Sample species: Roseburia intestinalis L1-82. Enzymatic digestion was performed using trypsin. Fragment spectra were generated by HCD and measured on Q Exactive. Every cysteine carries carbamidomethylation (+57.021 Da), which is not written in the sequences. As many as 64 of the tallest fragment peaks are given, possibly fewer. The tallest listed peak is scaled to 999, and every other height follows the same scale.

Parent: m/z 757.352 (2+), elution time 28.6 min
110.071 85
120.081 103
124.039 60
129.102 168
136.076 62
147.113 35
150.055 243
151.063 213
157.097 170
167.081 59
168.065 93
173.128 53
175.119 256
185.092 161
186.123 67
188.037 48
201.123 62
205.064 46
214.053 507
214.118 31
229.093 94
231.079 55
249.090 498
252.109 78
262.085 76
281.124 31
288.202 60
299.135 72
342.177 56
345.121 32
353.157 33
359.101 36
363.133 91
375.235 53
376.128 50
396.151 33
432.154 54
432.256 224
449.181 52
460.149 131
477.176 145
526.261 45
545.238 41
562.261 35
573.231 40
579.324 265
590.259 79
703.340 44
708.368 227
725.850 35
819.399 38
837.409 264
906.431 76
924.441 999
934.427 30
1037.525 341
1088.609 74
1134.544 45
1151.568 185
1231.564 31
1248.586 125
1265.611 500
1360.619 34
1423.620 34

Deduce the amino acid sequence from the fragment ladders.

The neutral mass is 1512.689 Da for the 2+ precursor at m/z 757.352.

Start at 19.018 (water plus a proton) and follow the y series from the C-terminus:
y1 175.119: +156.101 = R
y2 288.202: +113.083 = L/I
y3 375.235: +87.033 = S
y4 432.256: +57.021 = G
y5 579.324: +147.068 = F
y6 708.368: +129.044 = E
y7 837.409: +129.041 = E
y8 924.441: +87.032 = S
y9 1037.525: +113.084 = L/I
y10 1151.568: +114.043 = N
y11 1265.611: +114.043 = N
MH+ exceeds the last y ion by 248.09, corresponding to possibly M(+15.99) + T (order not shown)

b fragments, read from the N-terminus, starting with one proton (1.007):
b2 249.090: +248.083 = possibly M(+15.99) + T (order not shown)
b3 363.133: +114.043 = N
b4 477.176: +114.043 = N
b5 590.259: +113.083 = L/I

The steps fix <248.083>NNLSEEFGSLR, where a mass stands for residues that they leave open. Read L as L or I.

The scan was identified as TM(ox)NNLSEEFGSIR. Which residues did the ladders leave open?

TM(ox) weighs 248.083, for the gap of 248.083.
Whole peptide: calculated 1512.688 Da, measured 1512.689.

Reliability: 99%
Labelled peaks: 120.081 -> imm(F), 173.128 -> int(LS-CO), 175.119 -> y1, 185.092 -> b2-CH4SO, 201.123 -> int(LS), 229.093 -> int(NN), 231.079 -> b2-H2O, 249.090 -> b2, 262.085 -> int(M(ox)N), 288.202 -> y2, 299.135 -> b3-CH4SO, 342.177 -> int(NNL), 345.121 -> b3-H2O, 363.133 -> b3, 375.235 -> y3, 376.128 -> int(M(ox)NN), 432.256 -> y4, 449.181 -> a4, 460.149 -> b4-NH3, 477.176 -> b4, 526.261 -> b5-CH4SO, 562.261 -> a5, 573.231 -> b5-NH3, 579.324 -> y5, 590.259 -> b5, 708.368 -> y6, 819.399 -> y7-H2O, 837.409 -> y7, 906.431 -> y8-H2O, 924.441 -> y8, 1037.525 -> y9, 1134.544 -> y10-NH3, 1151.568 -> y10, 1248.586 -> y11-NH3, 1265.611 -> y11